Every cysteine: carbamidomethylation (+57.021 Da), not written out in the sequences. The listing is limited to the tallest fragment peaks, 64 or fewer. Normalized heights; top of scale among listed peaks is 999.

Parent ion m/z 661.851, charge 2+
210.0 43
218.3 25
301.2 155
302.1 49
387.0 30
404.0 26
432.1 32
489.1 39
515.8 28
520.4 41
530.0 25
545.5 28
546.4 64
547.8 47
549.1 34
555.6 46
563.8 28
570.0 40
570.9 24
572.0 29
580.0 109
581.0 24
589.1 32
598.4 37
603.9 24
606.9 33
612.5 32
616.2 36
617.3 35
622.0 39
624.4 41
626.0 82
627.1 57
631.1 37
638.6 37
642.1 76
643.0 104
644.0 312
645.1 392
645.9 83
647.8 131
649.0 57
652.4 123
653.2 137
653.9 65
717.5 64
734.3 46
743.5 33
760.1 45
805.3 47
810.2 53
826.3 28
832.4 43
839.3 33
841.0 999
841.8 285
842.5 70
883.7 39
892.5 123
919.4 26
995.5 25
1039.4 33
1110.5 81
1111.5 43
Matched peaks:
218.3,y2 +AK
546.4,y6
734.3,y8 +ST
805.3,y9 +A
892.5,y10 +S
1039.4,y11 +F
1110.5,y12 +A
1111.5,y12 isotope
Top hit: LVAFSASTGEAAAK - 0.90
Modifications: none; Cleavages seen: 7 of 13

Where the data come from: The proteins were cleaved with trypsin. Method used for fragmentation: CID. Low-resolution MS/MS; allow 0.5 m/z on fragment masses.